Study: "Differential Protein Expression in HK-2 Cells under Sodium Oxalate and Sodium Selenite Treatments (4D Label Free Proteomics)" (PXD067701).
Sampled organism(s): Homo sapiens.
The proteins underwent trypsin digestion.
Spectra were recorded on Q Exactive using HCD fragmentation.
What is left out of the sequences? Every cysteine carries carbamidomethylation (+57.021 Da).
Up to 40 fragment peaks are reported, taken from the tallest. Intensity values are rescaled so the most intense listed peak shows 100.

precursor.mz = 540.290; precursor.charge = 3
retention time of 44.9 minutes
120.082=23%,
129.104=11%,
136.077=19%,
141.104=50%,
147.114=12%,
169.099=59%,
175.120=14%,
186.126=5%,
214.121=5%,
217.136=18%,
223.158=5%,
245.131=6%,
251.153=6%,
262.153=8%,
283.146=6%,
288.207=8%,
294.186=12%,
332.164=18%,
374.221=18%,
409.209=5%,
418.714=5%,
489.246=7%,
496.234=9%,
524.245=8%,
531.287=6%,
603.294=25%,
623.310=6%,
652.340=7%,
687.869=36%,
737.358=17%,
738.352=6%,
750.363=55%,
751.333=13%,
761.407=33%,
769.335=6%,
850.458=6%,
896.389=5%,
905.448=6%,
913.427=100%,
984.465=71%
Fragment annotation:
175.120  y(1)
262.153  y(2)
905.448  y(8)
531.287  y(9)++
652.340  y(11)++
687.869  y(12)++
761.407  y(13)++
245.131  b(2)
217.136  a(2)
120.082  immonium F
First choice: PFALERPFGNVESR
P(correct): 0.99
Elemental formula: C73H111N21O21
Cleavages seen: 7 of 13
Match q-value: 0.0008
Neutral mass: 1617.848 Da